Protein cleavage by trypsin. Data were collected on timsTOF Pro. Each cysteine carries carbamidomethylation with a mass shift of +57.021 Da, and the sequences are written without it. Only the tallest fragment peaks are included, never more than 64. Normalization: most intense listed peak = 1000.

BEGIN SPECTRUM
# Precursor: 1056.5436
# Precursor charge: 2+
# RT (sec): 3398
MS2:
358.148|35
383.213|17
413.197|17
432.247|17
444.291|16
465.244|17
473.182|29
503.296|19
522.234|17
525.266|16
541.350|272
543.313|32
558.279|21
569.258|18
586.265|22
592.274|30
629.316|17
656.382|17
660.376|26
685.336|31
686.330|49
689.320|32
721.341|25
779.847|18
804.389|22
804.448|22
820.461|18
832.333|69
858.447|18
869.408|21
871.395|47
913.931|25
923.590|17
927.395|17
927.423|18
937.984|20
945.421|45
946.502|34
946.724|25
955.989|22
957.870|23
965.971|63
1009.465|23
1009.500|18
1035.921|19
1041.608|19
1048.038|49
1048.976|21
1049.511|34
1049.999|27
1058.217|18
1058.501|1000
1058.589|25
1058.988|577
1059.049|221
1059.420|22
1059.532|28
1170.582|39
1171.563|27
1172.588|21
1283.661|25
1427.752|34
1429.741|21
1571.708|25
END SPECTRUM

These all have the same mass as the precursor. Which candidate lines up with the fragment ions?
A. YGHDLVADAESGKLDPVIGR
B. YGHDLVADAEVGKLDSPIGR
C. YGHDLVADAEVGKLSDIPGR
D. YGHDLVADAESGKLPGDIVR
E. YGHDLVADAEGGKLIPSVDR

A - YGHDLVADAESGKLDPVIGR.

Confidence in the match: firm
Peak assignments:
* 358.15 = b3
* 444.29 = y4
* 473.18 = b4
* 541.35 = y5
* 586.27 = b5
* 656.38 = y6
* 685.34 = b6
* 820.46 = y16++
* 871.40 = b8
* 937.98 = y18-NH3++
* 946.50 = y18++
* 1041.61 = y10
* 1048.04 = prec-NH3++
* 1427.75 = y14